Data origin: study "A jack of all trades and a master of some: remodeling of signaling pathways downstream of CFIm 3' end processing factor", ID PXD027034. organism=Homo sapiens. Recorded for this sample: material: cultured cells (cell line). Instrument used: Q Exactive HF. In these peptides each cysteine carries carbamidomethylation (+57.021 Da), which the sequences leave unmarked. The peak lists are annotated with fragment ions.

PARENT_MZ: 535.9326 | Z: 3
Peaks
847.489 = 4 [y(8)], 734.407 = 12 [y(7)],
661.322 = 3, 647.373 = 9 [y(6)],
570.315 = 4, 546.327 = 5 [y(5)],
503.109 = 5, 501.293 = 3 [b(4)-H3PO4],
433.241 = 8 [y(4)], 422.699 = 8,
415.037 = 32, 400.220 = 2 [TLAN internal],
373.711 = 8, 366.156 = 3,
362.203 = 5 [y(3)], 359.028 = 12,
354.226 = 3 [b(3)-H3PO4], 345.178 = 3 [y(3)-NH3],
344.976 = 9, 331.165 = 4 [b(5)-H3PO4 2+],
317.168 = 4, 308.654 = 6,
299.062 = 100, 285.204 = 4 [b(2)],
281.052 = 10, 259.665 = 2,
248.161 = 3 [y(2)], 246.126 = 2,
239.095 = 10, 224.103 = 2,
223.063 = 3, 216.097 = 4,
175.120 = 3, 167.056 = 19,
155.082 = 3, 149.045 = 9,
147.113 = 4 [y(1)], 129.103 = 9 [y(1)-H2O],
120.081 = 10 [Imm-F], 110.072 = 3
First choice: RKS(+79.97)FCISTLANTK
ID confidence: very high
Modified residues: phosphorylation on S3; Molecular formula: C65H113N20O23PS; Intensity explained: 25%; From protein: Cell division cycle-associated protein 2 (CDCA2, Q69YH5); Position in protein: 975-987